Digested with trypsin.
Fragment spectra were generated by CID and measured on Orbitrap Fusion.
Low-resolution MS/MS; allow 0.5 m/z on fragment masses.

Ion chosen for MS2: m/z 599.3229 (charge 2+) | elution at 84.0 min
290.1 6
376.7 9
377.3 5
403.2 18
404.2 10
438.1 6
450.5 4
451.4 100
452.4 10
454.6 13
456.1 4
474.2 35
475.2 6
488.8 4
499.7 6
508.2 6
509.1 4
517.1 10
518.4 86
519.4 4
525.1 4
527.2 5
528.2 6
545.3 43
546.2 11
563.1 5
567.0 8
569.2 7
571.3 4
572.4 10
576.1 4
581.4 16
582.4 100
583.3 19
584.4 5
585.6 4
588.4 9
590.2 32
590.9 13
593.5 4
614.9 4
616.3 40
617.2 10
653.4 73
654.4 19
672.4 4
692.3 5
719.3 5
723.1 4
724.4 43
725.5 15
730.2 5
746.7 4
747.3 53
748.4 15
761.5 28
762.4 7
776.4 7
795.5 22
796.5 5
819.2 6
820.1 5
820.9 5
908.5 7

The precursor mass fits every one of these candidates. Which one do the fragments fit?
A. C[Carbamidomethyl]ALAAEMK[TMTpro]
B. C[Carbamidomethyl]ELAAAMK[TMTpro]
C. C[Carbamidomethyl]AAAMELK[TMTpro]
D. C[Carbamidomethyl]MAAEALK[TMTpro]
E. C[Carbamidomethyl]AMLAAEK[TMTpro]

Option B. In terms of matched b and y ions, the counts are 5 for A, 14 for B, 3 for C, 4 for D and 3 for E.

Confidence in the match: 0.99
Explained peaks:
290.1  b2
403.2  b3
451.4  y1
452.4  y1 isotope
456.1  b4-H2O
474.2  b4
475.2  b4 isotope
527.2  b5-H2O
545.3  b5
546.2  b5 isotope
582.4  y2
583.3  y2 isotope
590.2  prec-H2O 2+
616.3  b6
617.2  b6 isotope
653.4  y3
654.4  y3 isotope
719.3  a7
724.4  y4
725.5  y4 isotope
747.3  b7
748.4  b7 isotope
795.5  y5
796.5  y5 isotope
908.5  y6